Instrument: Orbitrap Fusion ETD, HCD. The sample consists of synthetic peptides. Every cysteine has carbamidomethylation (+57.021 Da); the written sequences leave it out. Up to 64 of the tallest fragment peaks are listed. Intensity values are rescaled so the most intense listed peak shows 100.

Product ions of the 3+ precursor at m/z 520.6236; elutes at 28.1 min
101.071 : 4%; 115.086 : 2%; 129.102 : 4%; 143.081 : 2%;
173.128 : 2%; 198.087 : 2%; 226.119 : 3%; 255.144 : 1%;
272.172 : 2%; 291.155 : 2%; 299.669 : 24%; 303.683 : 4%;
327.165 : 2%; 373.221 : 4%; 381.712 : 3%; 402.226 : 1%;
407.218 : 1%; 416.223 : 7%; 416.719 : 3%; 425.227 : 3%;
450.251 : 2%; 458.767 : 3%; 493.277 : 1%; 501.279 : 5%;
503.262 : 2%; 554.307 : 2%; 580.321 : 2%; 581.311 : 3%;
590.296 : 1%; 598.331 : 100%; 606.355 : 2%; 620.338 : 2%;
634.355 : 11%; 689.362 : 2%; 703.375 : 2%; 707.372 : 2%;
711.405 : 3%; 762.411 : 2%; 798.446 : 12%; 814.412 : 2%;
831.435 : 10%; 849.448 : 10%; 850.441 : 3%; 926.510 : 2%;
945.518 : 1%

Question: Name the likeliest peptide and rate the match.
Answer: AAKSYIQSLPQTPR [0.99]

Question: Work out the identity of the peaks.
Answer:
101.071 → immonium Q
115.086 → a_2+
143.081 → b_2+
226.119 → int. PQ
255.144 → y_2-NH3+
272.172 → y_2+
291.155 → y_5-NH3++
299.669 → y_5++
327.165 → int. PQT
373.221 → y_3+
381.712 → b_7++
416.223 → b_8-H2O++
416.719 → b_8-NH3++
425.227 → b_8++
501.279 → y_4+
503.262 → b_5-H2O+
580.321 → y_5-H2O+
581.311 → y_5-NH3+
598.331 → y_5+
606.355 → a_6+
634.355 → b_6+
711.405 → y_6+
762.411 → b_7+
798.446 → y_7+
831.435 → b_8-H2O+
849.448 → b_8+
850.441 → b_8+ 13C
926.510 → y_8+
945.518 → b_9-NH3+

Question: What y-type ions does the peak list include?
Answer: y2, y3, y4, y5, y6, y7 and y8.

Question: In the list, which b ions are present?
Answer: b2, b6, b7 and b8.